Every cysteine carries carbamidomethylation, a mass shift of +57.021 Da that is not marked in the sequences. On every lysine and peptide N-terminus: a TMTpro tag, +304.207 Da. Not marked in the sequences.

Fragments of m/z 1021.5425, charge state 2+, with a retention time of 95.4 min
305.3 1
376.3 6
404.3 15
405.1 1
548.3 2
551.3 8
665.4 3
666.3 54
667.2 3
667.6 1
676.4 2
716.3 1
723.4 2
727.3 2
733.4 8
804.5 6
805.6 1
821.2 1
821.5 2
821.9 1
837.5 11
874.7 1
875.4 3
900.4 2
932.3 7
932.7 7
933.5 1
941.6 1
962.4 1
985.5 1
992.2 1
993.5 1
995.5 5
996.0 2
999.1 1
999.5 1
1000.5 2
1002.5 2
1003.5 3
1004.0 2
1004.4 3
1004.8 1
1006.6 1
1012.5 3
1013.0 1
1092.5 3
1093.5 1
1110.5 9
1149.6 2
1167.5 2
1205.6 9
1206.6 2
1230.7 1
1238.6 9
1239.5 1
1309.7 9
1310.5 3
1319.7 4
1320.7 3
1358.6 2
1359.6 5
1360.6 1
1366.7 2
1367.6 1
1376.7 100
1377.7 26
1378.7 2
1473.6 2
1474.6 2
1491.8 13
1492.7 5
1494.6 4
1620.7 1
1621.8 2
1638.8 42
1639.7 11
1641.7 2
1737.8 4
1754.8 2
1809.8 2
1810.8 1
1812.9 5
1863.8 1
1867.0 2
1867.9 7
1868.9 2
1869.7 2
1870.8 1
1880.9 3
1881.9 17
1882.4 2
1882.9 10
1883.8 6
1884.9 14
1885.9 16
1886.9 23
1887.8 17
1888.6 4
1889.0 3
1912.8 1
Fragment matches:
376.3 a1
404.3 b1
405.1 b1 13C
548.3 y4
551.3 b2
666.3 b3
667.2 b3 13C
676.4 y5
723.4 b4
733.4 y6
804.5 y7
805.6 y7 13C
837.5 b5
875.4 y8
995.5 a6
1002.5 y10-17
1012.5 p-18(2+)
1092.5 b7-18
1110.5 b7
1167.5 b8
1205.6 y11
1206.6 y11 13C
1238.6 b9
1239.5 b9 13C
1309.7 b10
1310.5 b10 13C
1319.7 y12
1320.7 y12 13C
1359.6 y13-17
1360.6 y13-17 13C
1366.7 b11
1367.6 b11 13C
1376.7 y13
1377.7 y13 13C
1491.8 y14
1492.7 y14 13C
1494.6 b12
1621.8 y15-17
1638.8 y15
1639.7 y15 13C
1641.7 b13
1737.8 b14-17
1867.9 b15
1868.9 b15 13C
Peptide call: VFDGNWSGAAGQFLLR - 99%
Elemental formula: C88[13C]7H141N23[15N]2O25
Calculated mass: 2041.0706 Da
Matched intensity: 67%

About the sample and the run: Species: Streptomyces formicae. Sample conditions: material: whole-cell biomass; medium: SFM agar; time: 5 days growth. Digestion was done with trypsin. Spectra from Orbitrap Eclipse, fragmentation method CID. Fragment tolerance: 0.5 m/z.